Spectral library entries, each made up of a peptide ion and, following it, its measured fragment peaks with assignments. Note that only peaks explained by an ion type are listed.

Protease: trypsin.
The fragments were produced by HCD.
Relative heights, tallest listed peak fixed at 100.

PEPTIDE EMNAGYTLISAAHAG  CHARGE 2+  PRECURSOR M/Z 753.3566
104.053 = 12 (immonium M)
110.071 = 95 (immonium H)
136.074 = 74 (immonium Y)
147.075 = 12 (y(2))
233.094 = 62 (a(2))
243.078 = 35 (b(2)-H2O)
261.087 = 14 (b(2))
280.138 = 12 (AAH internal)
284.133 = 100 (y(3))
357.120 = 86 (b(3)-H2O)
375.130 = 15 (b(3))
426.207 = 18 (y(5))
428.156 = 30 (b(4)-H2O)
513.237 = 43 (y(6))
626.320 = 30 (y(7))
840.453 = 15 (y(9))
Match probability: 99%